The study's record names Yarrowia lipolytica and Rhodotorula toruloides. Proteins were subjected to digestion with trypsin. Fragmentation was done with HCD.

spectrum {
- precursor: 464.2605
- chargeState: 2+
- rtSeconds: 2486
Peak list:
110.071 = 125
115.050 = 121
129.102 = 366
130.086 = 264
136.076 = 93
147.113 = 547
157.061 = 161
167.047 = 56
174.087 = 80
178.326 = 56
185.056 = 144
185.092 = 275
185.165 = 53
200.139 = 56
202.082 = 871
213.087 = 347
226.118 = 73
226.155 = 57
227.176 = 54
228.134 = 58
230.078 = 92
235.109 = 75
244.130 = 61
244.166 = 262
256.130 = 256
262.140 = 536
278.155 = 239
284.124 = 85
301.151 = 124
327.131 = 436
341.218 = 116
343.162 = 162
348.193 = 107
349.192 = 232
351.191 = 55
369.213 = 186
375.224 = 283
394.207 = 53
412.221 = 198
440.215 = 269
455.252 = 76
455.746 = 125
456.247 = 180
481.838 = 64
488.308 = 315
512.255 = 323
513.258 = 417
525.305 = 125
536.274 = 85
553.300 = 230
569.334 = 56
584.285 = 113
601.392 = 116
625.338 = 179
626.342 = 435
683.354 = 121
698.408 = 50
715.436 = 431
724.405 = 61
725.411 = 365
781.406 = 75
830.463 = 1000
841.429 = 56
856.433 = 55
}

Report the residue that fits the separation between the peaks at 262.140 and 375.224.
Gap of 113.084 observed, consistent with residue mass 113.084 for leucine or isoleucine (L/I).

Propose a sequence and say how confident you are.
#1 PDNILIDK [99%]

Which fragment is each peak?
{"129.102": "y1-H2O", "130.086": "y1-NH3", "147.113": "y1", "185.092": "a2", "200.139": "NI-CO internal", "202.082": "DN-CO internal", "213.087": "b2", "227.176": "IL internal", "228.134": "NI internal", "230.078": "DN internal", "244.130": "y2-H2O", "262.140": "y2", "327.131": "b3", "341.218": "NIL internal", "343.162": "DNI internal", "375.224": "y3", "412.221": "a4", "440.215": "b4", "455.252": "parent-H2O²⁺", "455.746": "parent-NH3²⁺", "456.247": "DNIL internal", "488.308": "y4", "525.305": "a5", "536.274": "b5-NH3", "553.300": "b5", "601.392": "y5", "698.408": "y6-NH3", "715.436": "y6", "781.406": "b7", "830.463": "y7"}

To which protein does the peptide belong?
Serine/threonine-protein kinase CBK1 (CBK1, Q6CFS5, Yarrowia lipolytica), residues 333 to 340 (shared; other genes: 4).

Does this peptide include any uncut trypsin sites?
No missed cleavages.

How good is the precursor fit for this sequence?
Theory gives m/z 464.2609; the error is then -0.9 ppm.